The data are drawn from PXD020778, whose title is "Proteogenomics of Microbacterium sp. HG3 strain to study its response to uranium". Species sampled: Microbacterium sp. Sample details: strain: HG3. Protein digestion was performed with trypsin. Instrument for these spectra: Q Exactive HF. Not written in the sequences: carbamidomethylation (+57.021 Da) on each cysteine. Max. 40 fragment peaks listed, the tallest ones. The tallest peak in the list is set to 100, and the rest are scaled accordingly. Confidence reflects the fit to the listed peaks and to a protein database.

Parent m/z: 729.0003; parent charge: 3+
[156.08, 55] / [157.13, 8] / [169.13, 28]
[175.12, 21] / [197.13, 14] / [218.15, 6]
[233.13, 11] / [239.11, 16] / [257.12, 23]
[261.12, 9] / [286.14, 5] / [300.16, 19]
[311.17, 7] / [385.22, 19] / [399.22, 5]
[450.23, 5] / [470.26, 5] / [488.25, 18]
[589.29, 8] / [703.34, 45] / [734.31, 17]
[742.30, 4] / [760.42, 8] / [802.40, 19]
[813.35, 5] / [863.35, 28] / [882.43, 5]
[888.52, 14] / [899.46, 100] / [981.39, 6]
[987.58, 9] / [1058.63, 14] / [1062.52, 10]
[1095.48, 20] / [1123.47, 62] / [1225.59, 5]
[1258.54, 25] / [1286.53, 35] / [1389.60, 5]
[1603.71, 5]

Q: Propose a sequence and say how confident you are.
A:
1) FAERDDEPYYPVNTPTDR | 0.99

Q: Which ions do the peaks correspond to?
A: 175.12 [y1], 488.25 [y4], 589.29 [y5], 703.34 [y6], 802.40 [y7], 899.46 [y8], 450.23 [y8 2+], 1062.52 [y9], 1225.59 [y10], 734.31 [b6], 863.35 [b7], 1123.47 [b9], 1286.53 [b10], 882.43 [y8-NH3], 1095.48 [a9], 1258.54 [a10], 169.13 [int PV-CO], 197.13 [int PV], 233.13 [int PY-CO], 261.12 [int PY], 311.17 [int PVN]
Further peaks fit a co-eluting peptide: AIDVAVKDATLAAAK (2+), giving 218.15 [y2], 300.16 [b3], 399.22 [b4], 470.26 [b5], 760.42 [y8], 888.52 [y9], 987.58 [y10]